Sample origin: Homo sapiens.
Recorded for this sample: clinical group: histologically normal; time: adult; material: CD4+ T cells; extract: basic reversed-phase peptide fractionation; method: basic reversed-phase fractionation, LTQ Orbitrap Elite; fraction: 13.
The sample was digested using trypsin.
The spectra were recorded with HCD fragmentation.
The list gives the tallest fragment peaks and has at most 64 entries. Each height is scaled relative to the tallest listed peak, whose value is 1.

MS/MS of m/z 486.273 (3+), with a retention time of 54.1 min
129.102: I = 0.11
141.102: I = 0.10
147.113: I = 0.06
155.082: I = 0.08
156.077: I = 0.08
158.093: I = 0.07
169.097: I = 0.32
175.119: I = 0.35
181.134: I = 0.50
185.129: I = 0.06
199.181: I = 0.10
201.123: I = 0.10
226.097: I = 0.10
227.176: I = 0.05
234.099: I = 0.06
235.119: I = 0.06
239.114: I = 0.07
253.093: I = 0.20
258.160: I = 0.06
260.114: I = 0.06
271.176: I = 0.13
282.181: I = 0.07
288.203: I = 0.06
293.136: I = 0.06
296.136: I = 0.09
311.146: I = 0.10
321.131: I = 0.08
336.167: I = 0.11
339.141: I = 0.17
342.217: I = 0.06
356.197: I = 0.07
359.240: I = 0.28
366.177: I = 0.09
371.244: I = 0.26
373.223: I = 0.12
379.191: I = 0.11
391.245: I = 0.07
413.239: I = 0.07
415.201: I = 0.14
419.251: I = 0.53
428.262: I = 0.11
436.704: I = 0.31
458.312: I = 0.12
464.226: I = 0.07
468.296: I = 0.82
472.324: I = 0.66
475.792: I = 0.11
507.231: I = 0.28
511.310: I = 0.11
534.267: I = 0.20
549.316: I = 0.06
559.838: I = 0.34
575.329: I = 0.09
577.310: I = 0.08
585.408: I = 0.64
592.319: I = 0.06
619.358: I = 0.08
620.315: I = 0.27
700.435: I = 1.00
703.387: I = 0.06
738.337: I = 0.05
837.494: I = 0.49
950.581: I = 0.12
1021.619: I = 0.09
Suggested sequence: (+43.01)-GTHPAIHDILALR (high)
Modifications: carbamylation on the N-terminus
Chemical formula: C64H105N21O18
Monoisotopic mass: 1455.7946 Da
Explained intensity: 70%
Order taken from the database: G1-H3
Ion assignments: y1 +R = 175.119; y2 +L = 288.203; y3 +A = 359.240; y4 +L = 472.324; y5 +I = 585.408; y6 +D = 700.435; y7 +H = 837.494; y7++ = 419.251; y8 +I = 950.581; y8++ = 475.792; y9 +A = 1021.619; y9++ = 511.310; y10++ +P = 559.838; b3 +(+43.01)-GTH = 339.141; b5 +PA = 507.231; b6 +I = 620.315; b7++ +H = 379.191; b8++ +D = 436.704; y1-NH3 = 158.093; y2-NH3 = 271.176; y3-NH3 = 342.217; y11-H2O++ = 619.358; b3-H2O = 321.131; a3 = 311.146; a6 = 592.319; internal PA-CO = 141.102; internal PA = 169.097; internal AI = 185.129; internal IL-CO = 199.181; internal IL = 227.176; internal HP = 235.119; internal TH = 239.114; internal HD = 253.093; internal PAI = 282.181; internal THP = 336.167; internal IHD = 366.177; internal DILA = 413.239; internal PAIHD = 534.267